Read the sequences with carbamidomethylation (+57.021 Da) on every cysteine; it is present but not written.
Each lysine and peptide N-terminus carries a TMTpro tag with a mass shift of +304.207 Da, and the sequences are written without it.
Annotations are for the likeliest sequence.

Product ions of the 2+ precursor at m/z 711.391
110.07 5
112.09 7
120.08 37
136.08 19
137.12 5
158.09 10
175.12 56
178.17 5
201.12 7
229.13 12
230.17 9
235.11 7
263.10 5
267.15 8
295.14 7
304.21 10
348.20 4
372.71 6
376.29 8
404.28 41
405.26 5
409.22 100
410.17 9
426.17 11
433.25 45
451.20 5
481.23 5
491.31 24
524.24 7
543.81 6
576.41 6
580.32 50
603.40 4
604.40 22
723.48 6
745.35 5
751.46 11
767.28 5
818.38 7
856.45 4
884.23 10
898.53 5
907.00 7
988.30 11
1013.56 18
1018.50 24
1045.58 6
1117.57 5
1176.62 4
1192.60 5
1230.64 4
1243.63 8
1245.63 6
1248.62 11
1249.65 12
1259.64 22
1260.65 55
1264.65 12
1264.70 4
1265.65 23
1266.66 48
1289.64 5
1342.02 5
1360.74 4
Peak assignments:
175.12 y1 +R
409.22 y3 +YA
524.24 y4 +D
818.38 y6 +FF
1018.50 y8 +SI
404.28 b1 +V
491.31 b2 +S
604.40 b3 +I
751.46 b4 +F
898.53 b5 +F
1013.56 b6 +D
1176.62 b7 +Y
158.09 y1-NH3
229.13 y2-NH3
376.29 a1
576.41 a3
201.12 internal-SI
235.11 internal-YA
263.10 internal-FD
267.15 internal-FF-CO
295.14 internal-FF
410.17 internal-FFD
426.17 internal-FDY
112.09 imm R-NH3
120.08 imm F
136.08 imm Y
Suggested sequence: VSIFFDYAR (prob. 0.99)
PTMs: only the fixed ones
Chemical formula: C62[13C]7H101N13[15N]2O17
Calculated monoisotopic mass: 1420.7675 Da
Backbone bonds with an ion: 8 of 8
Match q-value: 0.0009
Source protein: V-type proton ATPase subunit H (ATP6V1H, Q9UI12)
Species: Homo sapiens
Order not shown by the fragments: none

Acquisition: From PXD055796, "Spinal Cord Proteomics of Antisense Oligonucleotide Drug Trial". The sample material stems from Homo sapiens. Sample conditions: run type: fraction series; material: spinal cord tissue; extract: high-pH reversed-phase peptide fraction; fraction: 25. Digest: trypsin. Acquisition: HCD on Orbitrap Astral.